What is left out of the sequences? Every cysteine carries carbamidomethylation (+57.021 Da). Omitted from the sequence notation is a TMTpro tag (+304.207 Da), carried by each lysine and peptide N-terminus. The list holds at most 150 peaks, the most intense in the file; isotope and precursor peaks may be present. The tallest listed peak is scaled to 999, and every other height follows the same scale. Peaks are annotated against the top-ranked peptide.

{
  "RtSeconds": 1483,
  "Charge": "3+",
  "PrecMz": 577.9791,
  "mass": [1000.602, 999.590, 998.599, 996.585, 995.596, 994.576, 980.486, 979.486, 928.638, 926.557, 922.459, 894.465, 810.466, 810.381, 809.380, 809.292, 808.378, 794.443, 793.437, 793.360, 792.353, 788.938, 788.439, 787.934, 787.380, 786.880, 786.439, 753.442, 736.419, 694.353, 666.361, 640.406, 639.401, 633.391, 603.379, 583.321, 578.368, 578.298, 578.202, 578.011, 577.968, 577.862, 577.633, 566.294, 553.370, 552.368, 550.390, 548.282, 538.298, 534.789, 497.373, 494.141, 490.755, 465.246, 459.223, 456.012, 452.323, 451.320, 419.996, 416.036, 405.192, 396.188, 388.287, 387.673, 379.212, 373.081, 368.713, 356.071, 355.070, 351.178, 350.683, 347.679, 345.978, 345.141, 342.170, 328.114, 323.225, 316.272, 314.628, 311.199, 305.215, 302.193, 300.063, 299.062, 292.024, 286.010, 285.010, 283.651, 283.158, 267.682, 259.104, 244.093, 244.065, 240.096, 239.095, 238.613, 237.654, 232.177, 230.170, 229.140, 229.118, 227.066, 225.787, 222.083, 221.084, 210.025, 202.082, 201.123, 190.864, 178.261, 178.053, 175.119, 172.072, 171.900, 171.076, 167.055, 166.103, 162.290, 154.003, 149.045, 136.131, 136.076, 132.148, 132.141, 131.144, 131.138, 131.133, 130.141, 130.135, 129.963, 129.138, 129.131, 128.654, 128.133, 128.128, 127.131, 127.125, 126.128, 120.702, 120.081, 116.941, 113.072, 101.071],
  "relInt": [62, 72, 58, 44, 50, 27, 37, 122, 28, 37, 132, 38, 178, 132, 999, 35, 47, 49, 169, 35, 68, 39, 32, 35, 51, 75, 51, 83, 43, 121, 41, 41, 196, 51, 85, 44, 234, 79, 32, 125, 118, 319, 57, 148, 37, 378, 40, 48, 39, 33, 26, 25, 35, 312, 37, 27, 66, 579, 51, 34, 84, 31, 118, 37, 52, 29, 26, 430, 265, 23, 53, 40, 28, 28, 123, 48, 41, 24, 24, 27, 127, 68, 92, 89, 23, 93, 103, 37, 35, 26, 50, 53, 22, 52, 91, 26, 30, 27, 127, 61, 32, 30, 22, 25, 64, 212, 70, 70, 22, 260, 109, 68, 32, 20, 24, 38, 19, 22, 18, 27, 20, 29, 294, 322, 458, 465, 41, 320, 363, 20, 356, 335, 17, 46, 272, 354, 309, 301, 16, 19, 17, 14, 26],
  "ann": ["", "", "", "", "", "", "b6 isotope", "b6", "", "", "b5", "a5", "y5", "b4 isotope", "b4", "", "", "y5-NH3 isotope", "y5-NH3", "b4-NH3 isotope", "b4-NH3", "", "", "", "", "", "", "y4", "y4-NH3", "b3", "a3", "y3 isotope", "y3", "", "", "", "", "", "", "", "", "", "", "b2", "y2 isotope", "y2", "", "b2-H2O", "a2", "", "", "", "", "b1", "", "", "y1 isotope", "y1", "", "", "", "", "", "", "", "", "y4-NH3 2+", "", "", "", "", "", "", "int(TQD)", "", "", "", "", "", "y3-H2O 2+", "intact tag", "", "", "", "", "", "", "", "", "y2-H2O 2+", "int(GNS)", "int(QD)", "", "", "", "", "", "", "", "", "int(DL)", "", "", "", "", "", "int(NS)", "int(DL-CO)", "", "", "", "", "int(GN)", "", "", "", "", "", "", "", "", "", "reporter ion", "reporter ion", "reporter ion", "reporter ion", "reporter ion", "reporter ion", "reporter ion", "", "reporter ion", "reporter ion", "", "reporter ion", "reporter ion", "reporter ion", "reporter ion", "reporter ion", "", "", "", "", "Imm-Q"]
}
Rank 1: CTQDLGNSTK
Confidence: confident
Next best: nothing close
Modifications: only the fixed ones
Molecular formula: C59[13C]14H124N16[15N]4O25S
Monoisotopic mass: 1730.9118 Da
Error: +2.1 ppm
Share of listed intensity explained: 61%
Bonds covered: 9 of 9
Protein's organism: Mus musculus
Stretches of unproven order: none

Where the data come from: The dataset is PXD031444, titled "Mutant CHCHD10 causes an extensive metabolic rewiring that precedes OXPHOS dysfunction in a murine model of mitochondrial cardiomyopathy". Sample source (organism): Mus musculus. Recorded for this sample: material: heart. Peptides were produced with trypsin as the protease. Recorded with HCD fragmentation (instrument: Orbitrap Fusion Lumos).